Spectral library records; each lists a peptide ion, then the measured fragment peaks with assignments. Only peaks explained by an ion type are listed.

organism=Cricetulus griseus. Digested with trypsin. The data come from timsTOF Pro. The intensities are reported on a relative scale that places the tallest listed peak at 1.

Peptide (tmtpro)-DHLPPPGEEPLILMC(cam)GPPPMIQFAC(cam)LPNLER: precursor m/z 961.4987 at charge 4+
175.1200 [0.165] [y1] 423.2060 [0.145] [internal-PPPM] 557.3000 [0.080] [b2] 628.3380 [0.341] [y5] 638.8330 [0.227] [b9^2+]
642.3790 [0.081] [a3] 670.3790 [0.481] [b3] 741.4180 [0.160] [y6] 901.4490 [0.200] [y7] 972.4890 [0.240] [y8]
1119.5610 [0.213] [y9] 1373.7209 [0.113] [b10] 1486.7780 [0.913] [b11] 1571.8760 [0.168] [a12] 1599.8650 [1.000] [b12]
1685.8390 [0.325] [y14] 1712.9500 [0.886] [b13] 1782.8940 [0.837] [y15] 1839.9490 [0.134] [y16] 2004.0170 [0.131] [b15]
2061.0420 [0.534] [b16]
How sure: high, 90%